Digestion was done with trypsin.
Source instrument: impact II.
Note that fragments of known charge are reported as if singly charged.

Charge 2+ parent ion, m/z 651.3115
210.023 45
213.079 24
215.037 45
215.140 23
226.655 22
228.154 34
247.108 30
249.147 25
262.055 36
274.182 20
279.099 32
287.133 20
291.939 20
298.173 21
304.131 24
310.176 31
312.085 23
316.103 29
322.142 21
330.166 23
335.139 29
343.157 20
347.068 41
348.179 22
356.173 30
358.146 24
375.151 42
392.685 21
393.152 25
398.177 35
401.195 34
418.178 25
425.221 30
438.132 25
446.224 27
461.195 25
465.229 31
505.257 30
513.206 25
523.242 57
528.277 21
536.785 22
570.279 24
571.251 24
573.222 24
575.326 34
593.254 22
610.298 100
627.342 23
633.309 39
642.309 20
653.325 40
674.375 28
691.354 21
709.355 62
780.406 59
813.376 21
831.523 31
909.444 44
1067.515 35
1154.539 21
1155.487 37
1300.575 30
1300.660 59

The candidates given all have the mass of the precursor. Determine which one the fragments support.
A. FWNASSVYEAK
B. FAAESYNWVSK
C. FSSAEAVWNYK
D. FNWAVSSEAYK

The answer is FSSAEAVWNYK, option C.

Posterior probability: 99%
Peaks accounted for:
  310.176 y2
  610.298 y4
  709.355 y5
  780.406 y6
  909.444 y7
  1067.515 y9
  1154.539 y10
  322.142 b3
  593.254 b6
  446.224 y7-18(2+)
  304.131 b3-18
  642.309 precursor-18(2+)
  375.151 int. SSAE